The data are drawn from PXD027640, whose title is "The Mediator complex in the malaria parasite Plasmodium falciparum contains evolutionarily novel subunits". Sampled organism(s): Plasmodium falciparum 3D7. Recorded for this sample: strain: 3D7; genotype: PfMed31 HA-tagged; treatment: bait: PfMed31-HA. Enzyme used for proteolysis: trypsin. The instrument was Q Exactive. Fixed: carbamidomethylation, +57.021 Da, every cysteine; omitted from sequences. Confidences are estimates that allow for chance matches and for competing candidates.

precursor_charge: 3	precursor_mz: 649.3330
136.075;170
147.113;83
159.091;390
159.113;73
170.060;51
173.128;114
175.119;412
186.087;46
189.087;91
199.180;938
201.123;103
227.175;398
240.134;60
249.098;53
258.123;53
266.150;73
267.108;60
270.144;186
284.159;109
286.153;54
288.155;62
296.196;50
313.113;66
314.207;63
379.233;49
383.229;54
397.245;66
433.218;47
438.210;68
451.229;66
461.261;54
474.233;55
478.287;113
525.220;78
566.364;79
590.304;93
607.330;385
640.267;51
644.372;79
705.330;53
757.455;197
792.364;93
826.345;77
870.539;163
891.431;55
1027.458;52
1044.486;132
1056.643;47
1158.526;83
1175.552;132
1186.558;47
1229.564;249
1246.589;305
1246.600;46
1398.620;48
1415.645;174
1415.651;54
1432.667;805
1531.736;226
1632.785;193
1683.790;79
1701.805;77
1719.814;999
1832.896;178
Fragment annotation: 175.119 (y1) | 478.287 (y3) | 607.330 (y4) | 1175.552 (y9) | 1246.589 (y10) | 1432.667 (y11) | 1531.736 (y12) | 1632.785 (y13) | 1719.814 (y14) | 1832.896 (y15) | 227.175 (b2) | 314.207 (b3) | 461.261 (y3-NH3) | 590.304 (y4-NH3) | 705.330 (y5-NH3) | 792.364 (y6-NH3) | 891.431 (y7-NH3) | 1044.486 (y8-NH3) | 1158.526 (y9-NH3) | 1229.564 (y10-NH3) | 1415.645 (y11-NH3) | 1701.805 (y14-H2O) | 296.196 (b3-H2O) | 397.245 (b4-H2O) | 199.180 (a2) | 173.128 (int LS-CO) | 186.087 (int AN) | 189.087 (int ST) | 201.123 (int LS) | 258.123 (int WA) | 270.144 (int STV-H2O) | 286.153 (int VW) | 288.155 (int STV) | 433.218 (int EFR) | 438.210 (int ANH[+15.9949]V) | 474.233 (int STVW) | 525.220 (int WANH[+15.9949]) | 159.091 (imm(W))
Possible identities: {"ILSTVWANH[+15.9949]VSDEFRR": "75%"}
Precursor neutral mass: 1944.977 Da